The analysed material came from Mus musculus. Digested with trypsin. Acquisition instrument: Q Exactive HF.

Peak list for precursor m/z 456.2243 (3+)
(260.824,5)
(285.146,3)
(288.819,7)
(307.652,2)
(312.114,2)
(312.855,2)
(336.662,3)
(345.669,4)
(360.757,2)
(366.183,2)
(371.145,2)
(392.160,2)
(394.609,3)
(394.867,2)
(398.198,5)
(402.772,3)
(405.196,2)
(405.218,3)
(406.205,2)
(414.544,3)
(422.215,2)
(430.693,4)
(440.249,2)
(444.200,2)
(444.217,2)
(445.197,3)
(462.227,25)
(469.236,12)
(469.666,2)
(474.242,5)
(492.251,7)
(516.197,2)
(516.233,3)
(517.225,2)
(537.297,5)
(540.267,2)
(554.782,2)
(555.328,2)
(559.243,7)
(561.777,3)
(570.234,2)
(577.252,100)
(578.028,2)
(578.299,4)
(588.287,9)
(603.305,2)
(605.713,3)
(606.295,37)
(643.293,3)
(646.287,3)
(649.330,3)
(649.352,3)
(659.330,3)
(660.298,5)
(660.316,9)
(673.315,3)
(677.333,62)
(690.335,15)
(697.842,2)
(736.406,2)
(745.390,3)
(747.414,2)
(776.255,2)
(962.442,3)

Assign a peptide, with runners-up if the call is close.
AHPVSNAIDGTER
Confidence in the match: 0.99

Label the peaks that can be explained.
y5	577.252
b7	677.333
b6	606.295
y4	462.227
y6	690.335
internal PVSNA	469.236
b6-H2O	588.287
b5	492.251
y5-H2O	559.243
b7-NH3	660.298
b5-H2O	474.242
internal PVSN	398.198
y6++	345.669
a6	578.299
y6-H2O++	336.662
y6-NH3	673.315
a7	649.330
b7-H2O	659.330
b4	405.218
y4-NH3	445.197
y9	962.442
y4-H2O	444.217

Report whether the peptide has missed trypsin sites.
No site was missed.

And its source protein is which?
Laminin subunit alpha-5 (Lama5, Q61001), residues 119 to 131.